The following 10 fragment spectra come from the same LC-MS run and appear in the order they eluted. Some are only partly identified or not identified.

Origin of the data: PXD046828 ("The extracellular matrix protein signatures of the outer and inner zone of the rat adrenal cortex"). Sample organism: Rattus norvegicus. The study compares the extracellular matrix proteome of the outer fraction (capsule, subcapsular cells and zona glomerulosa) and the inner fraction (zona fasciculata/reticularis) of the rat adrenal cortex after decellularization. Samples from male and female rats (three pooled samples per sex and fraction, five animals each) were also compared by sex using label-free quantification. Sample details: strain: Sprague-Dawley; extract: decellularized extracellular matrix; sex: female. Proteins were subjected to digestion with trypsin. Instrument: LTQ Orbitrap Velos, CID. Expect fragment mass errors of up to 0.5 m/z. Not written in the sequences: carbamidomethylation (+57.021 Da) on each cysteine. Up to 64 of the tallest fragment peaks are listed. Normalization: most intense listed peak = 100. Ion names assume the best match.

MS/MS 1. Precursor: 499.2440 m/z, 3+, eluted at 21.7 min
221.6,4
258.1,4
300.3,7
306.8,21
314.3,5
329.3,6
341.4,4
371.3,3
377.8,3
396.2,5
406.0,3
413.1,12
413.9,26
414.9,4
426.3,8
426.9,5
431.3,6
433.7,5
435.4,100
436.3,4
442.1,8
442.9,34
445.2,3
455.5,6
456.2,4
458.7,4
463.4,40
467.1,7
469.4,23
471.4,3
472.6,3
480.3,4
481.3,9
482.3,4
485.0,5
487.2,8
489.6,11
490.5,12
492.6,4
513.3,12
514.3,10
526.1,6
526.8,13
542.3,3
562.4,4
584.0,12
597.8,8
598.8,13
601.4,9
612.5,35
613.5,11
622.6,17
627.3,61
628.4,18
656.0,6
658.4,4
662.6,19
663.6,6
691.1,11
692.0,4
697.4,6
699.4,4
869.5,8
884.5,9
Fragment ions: y6 612.5, y6²⁺ 306.8, y7 +S 699.4, y9 +P[Oxidation]G 869.5, y9²⁺ 435.4, b6 627.3, b9 +P[Oxidation]GS 884.5, b9²⁺ 442.9, y5-H2O 481.3, y9-H2O²⁺ 426.3, b10-H2O²⁺ 490.5, y6+i 613.5, b6+i 628.4
Best candidate: RGQDGIP[Oxidation]GSP[Oxidation]GPP[Oxidation]GR
Confidence in the match: 20%
Close rivals: RGQDGIP[Oxidation]GSP[Oxidation]GP[Oxidation]PGR, probability 15%; something unlisted, probability 65%
Localization is not certain.

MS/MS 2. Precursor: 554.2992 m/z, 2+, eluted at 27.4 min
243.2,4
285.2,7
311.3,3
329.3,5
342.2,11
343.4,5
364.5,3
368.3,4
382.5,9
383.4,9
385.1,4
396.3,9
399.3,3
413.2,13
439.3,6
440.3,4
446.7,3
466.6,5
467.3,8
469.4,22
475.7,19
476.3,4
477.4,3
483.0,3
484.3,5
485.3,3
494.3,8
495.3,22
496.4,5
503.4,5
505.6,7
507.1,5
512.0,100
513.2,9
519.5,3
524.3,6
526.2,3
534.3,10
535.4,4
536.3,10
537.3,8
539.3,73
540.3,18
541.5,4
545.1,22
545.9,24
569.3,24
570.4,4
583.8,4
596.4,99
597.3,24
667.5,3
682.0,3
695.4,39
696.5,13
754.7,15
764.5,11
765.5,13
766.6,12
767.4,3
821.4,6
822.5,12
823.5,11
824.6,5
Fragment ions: y3 +GPR 329.3, y5 +PP[Oxidation] 539.3, y6 +G 596.4, y7 +V 695.4, y9 +GA 823.5, y10²⁺ +N 469.4, b3 +GIN 285.2, b4 +G 342.2, b5 +A 413.2, b7 +VG 569.3, b5-NH3 396.3, b6-H2O 494.3, b6-NH3 495.3, a6 484.3, b6-NH3+i 496.4, y5+i 540.3, b7+i 570.4, y6+i 597.3, y7+i 696.5, y9+i 824.6
Best candidate: GINGAVGPP[Oxidation]GPR
Confidence in the match: 65%
Close rivals: GINGAVGP[Oxidation]PGPR, probability 5%; something unlisted, probability 30%
Localization is not certain.

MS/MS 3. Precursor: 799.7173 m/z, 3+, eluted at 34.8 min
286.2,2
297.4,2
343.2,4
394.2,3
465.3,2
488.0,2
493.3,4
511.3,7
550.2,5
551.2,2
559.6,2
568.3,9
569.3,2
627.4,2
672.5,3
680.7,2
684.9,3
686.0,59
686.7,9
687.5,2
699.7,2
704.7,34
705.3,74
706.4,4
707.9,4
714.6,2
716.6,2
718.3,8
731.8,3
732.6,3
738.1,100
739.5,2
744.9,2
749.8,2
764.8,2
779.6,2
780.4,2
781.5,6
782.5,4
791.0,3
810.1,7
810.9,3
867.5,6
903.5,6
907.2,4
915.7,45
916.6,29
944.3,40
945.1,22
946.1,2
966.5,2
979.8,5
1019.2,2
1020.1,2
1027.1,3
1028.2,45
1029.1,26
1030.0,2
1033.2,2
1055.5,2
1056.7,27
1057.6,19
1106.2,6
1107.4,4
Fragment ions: y15²⁺ 672.5, y16²⁺ +A 707.9, y17²⁺ +F 781.5, y18²⁺ +G 810.1, y20²⁺ +PN 915.7, y21²⁺ +G 944.3, y22²⁺ +A 979.8, y23²⁺ +P 1028.2, y23³⁺ 686.0, y24²⁺ +G 1056.7, y24³⁺ 704.7, y25²⁺ +V 1106.2, y25³⁺ 738.1, b3 +GEV 286.2, b4 +G 343.2, b6 +PA 511.3, b7 +G 568.3, b7-H2O 550.2, b7-H2O+i 551.2, b7+i 569.3
Best candidate: GEVGPAGPNGFAGP[Oxidation]AGSAGQP[Oxidation]GAKGEK
Confidence in the match: 35%
Close rivals: something unlisted, probability 65%

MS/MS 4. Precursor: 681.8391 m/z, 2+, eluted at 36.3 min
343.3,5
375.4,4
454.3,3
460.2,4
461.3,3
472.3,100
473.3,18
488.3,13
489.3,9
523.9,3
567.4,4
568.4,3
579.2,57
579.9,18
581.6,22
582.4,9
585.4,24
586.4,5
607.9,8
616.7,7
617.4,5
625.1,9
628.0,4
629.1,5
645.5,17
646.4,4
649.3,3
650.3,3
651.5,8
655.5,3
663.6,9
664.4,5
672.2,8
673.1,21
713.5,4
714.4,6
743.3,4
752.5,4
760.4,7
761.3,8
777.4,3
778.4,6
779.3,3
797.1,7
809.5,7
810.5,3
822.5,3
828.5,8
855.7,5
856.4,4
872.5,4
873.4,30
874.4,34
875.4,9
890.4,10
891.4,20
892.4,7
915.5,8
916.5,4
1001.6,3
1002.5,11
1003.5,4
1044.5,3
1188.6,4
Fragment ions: y3 +TVR 375.4, y4 +P 472.3, y5 +L 585.4, y6 +Q[Deamidated] 714.4, y7 +N 828.5, y8 +S 915.5, y9 +S 1002.5, b6 649.3, b7 +Q[Deamidated] 778.4, b8 +L 891.4, b11 +PTV 1188.6, y4-H2O 454.3, y5-H2O 567.4, b3-H2O 343.3, b7-H2O 760.4, b7-NH3 761.3, b8-H2O 873.4, b8-NH3 874.4, precursor-H2O²⁺ 673.1, y4+i 473.3, y5+i 586.4, b7+i 779.3, b8-NH3+i 875.4, b8+i 892.4, y8+i 916.5, y9+i 1003.5
Best candidate: ISCSSNQ[Deamidated]LPTVR
Confidence in the match: 50%
Close rivals: ISCSSN[Deamidated]QLPTVR, probability 45%
Localization is not certain.

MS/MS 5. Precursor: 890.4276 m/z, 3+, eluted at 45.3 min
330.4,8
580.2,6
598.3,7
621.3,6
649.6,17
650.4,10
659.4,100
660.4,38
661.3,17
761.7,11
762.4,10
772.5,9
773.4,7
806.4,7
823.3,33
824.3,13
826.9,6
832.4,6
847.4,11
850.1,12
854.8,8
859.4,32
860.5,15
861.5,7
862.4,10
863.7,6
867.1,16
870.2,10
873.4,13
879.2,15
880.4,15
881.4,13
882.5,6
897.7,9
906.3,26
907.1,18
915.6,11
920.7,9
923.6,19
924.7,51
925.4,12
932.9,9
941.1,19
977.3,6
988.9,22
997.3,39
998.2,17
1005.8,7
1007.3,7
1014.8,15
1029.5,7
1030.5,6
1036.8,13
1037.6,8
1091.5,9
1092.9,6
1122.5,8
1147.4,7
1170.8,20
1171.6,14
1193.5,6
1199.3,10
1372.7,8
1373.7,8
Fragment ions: y6 659.4, y6²⁺ 330.4, y7 +I 772.5, y8 +S 859.4, y10 +GL 1029.5, y13²⁺ +GPN 649.6, y21²⁺ 1036.8, b7 598.3, b9 +PQ 823.3, b10 +G 880.4, b13 +PP[Oxidation]G 1147.4, b15 +PQ 1372.7, b20²⁺ 906.3, b7-H2O 580.2, b9-NH3 806.4, b10-H2O 862.4, b22-H2O²⁺ 997.3, y6+i 660.4, b9+i 824.3, y8+i 860.5, b15+i 1373.7
Best candidate: GDTGPP[Oxidation]GPQGPP[Oxidation]GPQGPNGLSIP[Oxidation]GEQGR
Confidence in the match: 35%
Close rivals: something unlisted, probability 65%

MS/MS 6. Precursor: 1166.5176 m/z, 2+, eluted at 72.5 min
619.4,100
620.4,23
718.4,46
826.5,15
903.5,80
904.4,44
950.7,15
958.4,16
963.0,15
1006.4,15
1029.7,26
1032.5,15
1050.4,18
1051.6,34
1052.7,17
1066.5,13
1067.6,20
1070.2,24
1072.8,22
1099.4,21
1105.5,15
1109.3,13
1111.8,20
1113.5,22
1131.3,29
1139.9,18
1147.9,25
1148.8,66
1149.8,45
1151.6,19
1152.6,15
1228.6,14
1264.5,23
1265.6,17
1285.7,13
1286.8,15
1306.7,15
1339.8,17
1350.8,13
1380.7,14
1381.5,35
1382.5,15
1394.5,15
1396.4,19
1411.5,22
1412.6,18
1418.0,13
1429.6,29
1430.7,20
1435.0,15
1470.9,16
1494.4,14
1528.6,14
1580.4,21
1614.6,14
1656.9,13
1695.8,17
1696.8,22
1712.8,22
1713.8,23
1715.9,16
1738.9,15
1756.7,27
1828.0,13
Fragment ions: y5 619.4, y6 +V 718.4, y8 +GQ 903.5, y9 +F 1050.4, y10 +T 1151.6, y12 +DN[Deamidated] 1381.5, y13 +F 1528.6, y15 +NN 1756.7, y16 +A 1828.0, b10 1066.5, b13 +N[Deamidated]TF 1429.6, b15 +GQ 1614.6, b12-H2O 1264.5, b13-H2O 1411.5, b16-H2O 1695.8, b16-NH3 1696.8, y5+i 620.4, y8+i 904.4, y10+i 1152.6, b12-H2O+i 1265.6, y12+i 1382.5, b13-H2O+i 1412.6, b13+i 1430.7
Best candidate: GDFANANNFDN[Deamidated]TFGQVSEDLR
Confidence in the match: 55%
Close rivals: GDFANAN[Deamidated]NFDNTFGQVSEDLR, probability 15%; GDFANANN[Deamidated]FDNTFGQVSEDLR, probability 15%
Localization is not certain.

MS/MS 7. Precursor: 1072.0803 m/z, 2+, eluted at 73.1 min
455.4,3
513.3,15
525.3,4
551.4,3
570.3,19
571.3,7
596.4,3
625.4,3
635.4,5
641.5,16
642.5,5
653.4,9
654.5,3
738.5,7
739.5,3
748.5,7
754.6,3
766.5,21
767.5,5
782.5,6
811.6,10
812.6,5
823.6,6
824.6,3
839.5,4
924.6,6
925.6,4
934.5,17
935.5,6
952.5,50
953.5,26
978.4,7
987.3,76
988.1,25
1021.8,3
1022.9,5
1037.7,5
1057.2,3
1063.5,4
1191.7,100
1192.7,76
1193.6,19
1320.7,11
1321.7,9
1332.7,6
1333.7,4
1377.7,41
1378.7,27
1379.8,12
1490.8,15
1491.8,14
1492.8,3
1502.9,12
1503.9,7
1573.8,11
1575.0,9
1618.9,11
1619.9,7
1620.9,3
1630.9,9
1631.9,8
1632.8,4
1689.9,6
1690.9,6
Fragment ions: y5 513.3, y6 +G 570.3, y7 +A 641.5, y8 +I 754.6, y9 +G 811.6, y13 1191.7, y13²⁺ 596.4, y14 +E 1320.7, y15 +G 1377.7, y16 +L 1490.8, y18 +GA 1618.9, y19 +A 1689.9, y22²⁺ +P[Oxidation]GI 987.3, b6 525.3, b8 +GA 653.4, b9 +L 766.5, b10 +G 823.6, b11 +E 952.5, b15 1332.7, b17 +GI 1502.9, b18 +A 1573.8, b19 +G 1630.9, b8-H2O 635.4, b9-H2O 748.5, b11-H2O 934.5, a8 625.4, a9 738.5, a12 1037.7, y6+i 571.3, y7+i 642.5, b8+i 654.5, b9+i 767.5, y9+i 812.6, b10+i 824.6, b11+i 953.5, y13+i 1192.7, y14+i 1321.7, b15+i 1333.7, y15+i 1378.7, y16+i 1491.8, b17+i 1503.9, b18+i 1575.0, y18+i 1619.9, b19+i 1631.9, y19+i 1690.9
Best candidate: GLP[Oxidation]GIAGALGEP[Oxidation]GPLGIAGPP[Oxidation]GAR
Confidence in the match: 60%
Close rivals: GLP[Oxidation]GIAGALGEPGP[Oxidation]LGIAGPP[Oxidation]GAR, probability 10%; something unlisted, probability 30%
Localization is not certain.

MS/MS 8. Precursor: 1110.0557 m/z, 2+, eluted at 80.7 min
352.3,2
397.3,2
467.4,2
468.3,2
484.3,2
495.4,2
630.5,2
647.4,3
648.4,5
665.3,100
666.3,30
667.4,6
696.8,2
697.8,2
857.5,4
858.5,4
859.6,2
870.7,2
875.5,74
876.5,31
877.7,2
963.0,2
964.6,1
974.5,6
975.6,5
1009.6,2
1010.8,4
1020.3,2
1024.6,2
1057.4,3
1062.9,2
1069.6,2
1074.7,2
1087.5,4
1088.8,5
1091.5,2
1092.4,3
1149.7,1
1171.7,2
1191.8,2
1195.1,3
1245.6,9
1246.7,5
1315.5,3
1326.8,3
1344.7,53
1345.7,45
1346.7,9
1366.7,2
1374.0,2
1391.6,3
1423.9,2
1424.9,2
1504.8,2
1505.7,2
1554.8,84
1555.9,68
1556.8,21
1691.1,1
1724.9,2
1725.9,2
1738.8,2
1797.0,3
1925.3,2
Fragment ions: y3 +TNY 397.3, y6 +PGN 665.3, y8 +PI 875.5, y9 +V 974.5, y10 +L 1087.5, y12 +EE 1345.7, y17 1724.9, b4 495.4, b12 1245.6, b13 +V 1344.7, b15 +PI 1554.8, y6-H2O 647.4, y6-NH3 648.4, y8-NH3 858.5, y10-H2O 1069.6, b13-H2O 1326.8, a4 467.4, y6+i 666.3, y8-NH3+i 859.6, y8+i 876.5, b12+i 1246.7, y12+i 1346.7, b15+i 1555.9, y17+i 1725.9
Best candidate: LFYAPAGGPEELVPIPGNTNY
Confidence in the match: 90%
Mods: none
Specificity: one end was not made by the enzyme

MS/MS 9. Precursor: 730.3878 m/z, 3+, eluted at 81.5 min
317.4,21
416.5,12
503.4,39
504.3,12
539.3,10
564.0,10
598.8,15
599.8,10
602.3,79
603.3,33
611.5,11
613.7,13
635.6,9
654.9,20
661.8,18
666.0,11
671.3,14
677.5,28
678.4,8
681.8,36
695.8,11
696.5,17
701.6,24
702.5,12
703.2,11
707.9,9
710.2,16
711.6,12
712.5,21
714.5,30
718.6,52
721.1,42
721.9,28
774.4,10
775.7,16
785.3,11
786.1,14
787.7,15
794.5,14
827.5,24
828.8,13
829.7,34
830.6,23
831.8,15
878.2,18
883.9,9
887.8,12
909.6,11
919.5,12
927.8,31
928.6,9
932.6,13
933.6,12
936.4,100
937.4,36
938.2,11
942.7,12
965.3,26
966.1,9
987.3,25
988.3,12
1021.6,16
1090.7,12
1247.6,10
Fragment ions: y3 +GIK 317.4, y5 +SV 503.4, y7 +VV 701.6, y8 +Q[Deamidated] 830.6, y12²⁺ 602.3, y13²⁺ +C 681.8, y19²⁺ 987.3, b7 714.5, b15²⁺ 794.5, b17²⁺ +VS 887.8, b7-H2O 696.5, y5+i 504.3, y7+i 702.5
Best candidate: DTTPLSVLCGSDIQ[Deamidated]VVSVGIK
Confidence in the match: 65%
Close rivals: DTTPLSVLCGSDIQVVSVGIK selected as M+1, probability 10%; something unlisted, probability 25%
Either deamidation, or the instrument picked a heavier isotope.

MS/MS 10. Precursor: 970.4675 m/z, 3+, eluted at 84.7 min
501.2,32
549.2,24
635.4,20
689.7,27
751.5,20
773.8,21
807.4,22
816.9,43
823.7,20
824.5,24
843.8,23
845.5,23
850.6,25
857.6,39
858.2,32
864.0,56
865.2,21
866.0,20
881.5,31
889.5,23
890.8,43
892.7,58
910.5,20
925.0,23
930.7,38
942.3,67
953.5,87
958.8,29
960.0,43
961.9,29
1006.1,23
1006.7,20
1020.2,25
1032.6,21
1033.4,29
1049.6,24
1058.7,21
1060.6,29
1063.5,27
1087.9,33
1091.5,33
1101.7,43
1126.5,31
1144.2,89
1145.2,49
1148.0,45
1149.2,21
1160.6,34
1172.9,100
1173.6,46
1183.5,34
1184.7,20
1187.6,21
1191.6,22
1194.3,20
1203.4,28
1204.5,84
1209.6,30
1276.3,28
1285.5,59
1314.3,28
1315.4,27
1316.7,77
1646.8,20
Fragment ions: nothing assigned
Best candidate: none found